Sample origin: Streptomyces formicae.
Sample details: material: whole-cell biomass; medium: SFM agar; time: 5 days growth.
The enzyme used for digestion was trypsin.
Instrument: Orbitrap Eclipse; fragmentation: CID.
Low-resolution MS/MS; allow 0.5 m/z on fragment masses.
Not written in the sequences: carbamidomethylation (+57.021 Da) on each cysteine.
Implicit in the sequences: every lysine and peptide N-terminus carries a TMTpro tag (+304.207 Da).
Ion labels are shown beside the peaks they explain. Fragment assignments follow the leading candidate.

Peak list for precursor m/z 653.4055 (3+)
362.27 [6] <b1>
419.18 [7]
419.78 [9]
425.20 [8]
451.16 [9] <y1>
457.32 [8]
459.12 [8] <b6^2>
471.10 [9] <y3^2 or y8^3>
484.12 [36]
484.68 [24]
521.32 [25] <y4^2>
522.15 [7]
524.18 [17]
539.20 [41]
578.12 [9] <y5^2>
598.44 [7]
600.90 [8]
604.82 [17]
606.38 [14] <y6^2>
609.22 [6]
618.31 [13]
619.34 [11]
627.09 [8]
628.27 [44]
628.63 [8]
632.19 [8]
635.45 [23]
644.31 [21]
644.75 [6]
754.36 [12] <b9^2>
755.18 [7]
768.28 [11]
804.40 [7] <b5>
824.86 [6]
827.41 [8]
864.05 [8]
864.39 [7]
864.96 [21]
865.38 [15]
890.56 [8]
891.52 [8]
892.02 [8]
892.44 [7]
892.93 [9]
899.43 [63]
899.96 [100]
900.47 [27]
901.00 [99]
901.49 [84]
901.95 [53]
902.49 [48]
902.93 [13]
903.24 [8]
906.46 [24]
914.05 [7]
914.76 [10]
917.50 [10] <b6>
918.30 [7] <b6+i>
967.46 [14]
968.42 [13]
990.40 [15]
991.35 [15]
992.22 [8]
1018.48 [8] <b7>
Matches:
1. GWAQGLTGKK: 90%
Backbone bonds with an ion: 6 of 9
Protein's organism: Streptomyces formicae